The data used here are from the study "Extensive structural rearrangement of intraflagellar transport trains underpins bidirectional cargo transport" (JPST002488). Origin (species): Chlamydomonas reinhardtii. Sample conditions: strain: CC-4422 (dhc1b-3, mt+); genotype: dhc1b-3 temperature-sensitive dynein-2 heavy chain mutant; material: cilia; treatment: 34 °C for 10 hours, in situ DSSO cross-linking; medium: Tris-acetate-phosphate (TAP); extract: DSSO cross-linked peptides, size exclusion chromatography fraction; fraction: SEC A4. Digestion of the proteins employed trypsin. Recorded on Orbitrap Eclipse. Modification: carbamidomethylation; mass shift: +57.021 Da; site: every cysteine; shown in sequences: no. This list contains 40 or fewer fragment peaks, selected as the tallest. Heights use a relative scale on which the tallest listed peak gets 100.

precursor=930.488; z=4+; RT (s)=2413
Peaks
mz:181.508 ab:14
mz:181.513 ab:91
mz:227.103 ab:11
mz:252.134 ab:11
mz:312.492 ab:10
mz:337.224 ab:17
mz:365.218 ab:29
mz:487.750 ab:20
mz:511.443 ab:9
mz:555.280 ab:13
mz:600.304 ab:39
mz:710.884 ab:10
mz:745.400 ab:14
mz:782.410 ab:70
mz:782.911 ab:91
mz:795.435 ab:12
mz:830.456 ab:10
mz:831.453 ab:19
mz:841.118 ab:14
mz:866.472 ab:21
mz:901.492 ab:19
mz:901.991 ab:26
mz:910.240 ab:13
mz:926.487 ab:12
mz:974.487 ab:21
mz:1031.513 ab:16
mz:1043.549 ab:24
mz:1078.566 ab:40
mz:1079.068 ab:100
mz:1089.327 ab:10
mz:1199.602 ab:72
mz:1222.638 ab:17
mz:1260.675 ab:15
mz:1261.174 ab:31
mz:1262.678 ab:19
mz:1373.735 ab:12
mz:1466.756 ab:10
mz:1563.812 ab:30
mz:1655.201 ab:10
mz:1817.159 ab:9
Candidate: RNSMAALDLHLPVAVAAAGPEAPPGLPAGPTSGDVTAAR (confidence 0.90)
PTMs: none
Calculated mass: 3717.9261 Da
Share of listed intensity explained: 67%
Backbone bonds with an ion: 10 of 38
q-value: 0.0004
Observed mass: 3717.923 Da
Order not shown by the fragments: R1-H10, P12-A14, V15-A16, G19-A22, P24-L26, P27-A28, P30-R39
Annotated peaks: [(252.13, "int. PPG"), (365.22, "int. PPGL"), (487.75, "y10++"), (555.28, "b10++"), (600.30, "y13++"), (745.40, "b14++"), (782.41, "y17++"), (782.91, "y17++ M+1"), (830.46, "b16++"), (901.49, "b18++"), (901.99, "b18++ M+1"), (974.49, "y10"), (1031.51, "y11"), (1078.57, "b22++"), (1079.07, "b22++ M+1"), (1199.60, "y13"), (1222.64, "b11"), (1260.68, "b26++"), (1261.17, "b26++ M+1"), (1466.76, "y16"), (1563.81, "y17")]